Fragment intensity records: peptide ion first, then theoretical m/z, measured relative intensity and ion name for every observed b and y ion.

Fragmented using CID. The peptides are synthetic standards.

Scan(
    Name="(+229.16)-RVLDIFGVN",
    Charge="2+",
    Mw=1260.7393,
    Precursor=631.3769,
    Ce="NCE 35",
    Mz=[232.129, 357.229, 386.271, 413.771, 436.219, 485.340, 487.305, 515.816, 549.303, 565.350, 598.424, 713.451, 826.535, 973.603, 1030.625, 1129.693],
    i=[1, 38, 3, 7, 3, 2, 18, 69, 6, 100, 7, 26, 9, 8, 17, 6],
    ion=["y2", "b4^2+", "b1", "b5^2+", "y4", "b2", "b6^2+", "b7^2+", "y5", "b8^2+", "b3", "b4", "b5", "b6", "b7", "b8"]
)

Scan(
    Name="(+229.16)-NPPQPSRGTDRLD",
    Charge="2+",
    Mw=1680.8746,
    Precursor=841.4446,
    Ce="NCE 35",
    Mz=[344.213, 403.230, 441.266, 518.257, 572.789, 621.315, 640.333, 666.377, 669.842, 676.326, 718.384, 763.430, 774.926, 832.427, 850.462, 919.459, 1006.563, 1016.512, 1164.632, 1279.659, 1338.676],
    i=[16, 24, 3, 1, 1, 2, 23, 10, 37, 8, 44, 14, 100, 56, 1, 1, 5, 2, 2, 51, 6],
    ion=["b1", "y3", "b2", "y4", "y10^2+", "y11^2+", "b10^2+", "b4", "y12^2+", "y6", "b11^2+", "b5", "b12^2+", "y7", "b6", "y8", "b7", "y9", "b9", "b10", "y12"]
)

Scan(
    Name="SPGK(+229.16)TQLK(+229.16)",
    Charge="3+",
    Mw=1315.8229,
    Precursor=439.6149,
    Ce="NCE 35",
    Mz=[185.092, 188.642, 242.114, 245.184, 300.189, 309.213, 350.713, 359.737, 376.276, 414.742, 471.285, 489.360, 538.366, 566.876, 599.371, 615.403, 617.418, 700.419, 718.466],
    i=[6, 1, 8, 3, 20, 3, 16, 22, 77, 39, 24, 100, 12, 32, 19, 4, 23, 4, 13],
    ion=["b2", "y1^2+", "b3", "y2^2+", "b4^2+", "y3^2+", "b5^2+", "y4^2+", "y1", "b6^2+", "b7^2+", "y2", "y5^2+", "y6^2+", "b4", "y7^2+", "y3", "b5", "y4"]
)

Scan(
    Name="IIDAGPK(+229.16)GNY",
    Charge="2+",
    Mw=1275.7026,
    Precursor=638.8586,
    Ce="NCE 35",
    Mz=[227.175, 296.124, 342.202, 353.146, 404.232, 413.239, 432.742, 462.789, 468.261, 470.261, 491.300, 525.775, 548.322, 567.314, 582.317, 710.403, 807.456, 864.478, 924.572, 935.515, 981.593, 1050.542],
    i=[9, 3, 25, 4, 15, 17, 50, 7, 43, 17, 2, 100, 62, 3, 15, 2, 72, 97, 13, 23, 6, 43],
    ion=["b2", "y2", "b3", "y3", "y5^2+", "b4", "y6^2+", "b7^2+", "y7^2+", "b5", "b8^2+", "y8^2+", "b9^2+", "b6", "y9^2+", "y4", "y5", "y6", "b7", "y7", "b8", "y8"]
)

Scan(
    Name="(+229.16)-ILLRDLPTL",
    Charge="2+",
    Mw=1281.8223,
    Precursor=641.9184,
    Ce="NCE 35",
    Mz=[233.150, 330.202, 343.254, 363.265, 420.779, 443.286, 456.338, 477.321, 525.847, 569.422, 576.371, 714.414, 725.523, 827.499, 840.550, 940.583, 953.635],
    i=[2, 10, 10, 6, 100, 9, 9, 15, 12, 8, 23, 4, 2, 8, 22, 22, 10],
    ion=["y2", "y3", "b1", "b4^2+", "b5^2+", "y4", "b2", "b6^2+", "b7^2+", "b3", "b8^2+", "y6", "b4", "y7", "b5", "y8", "b6"]
)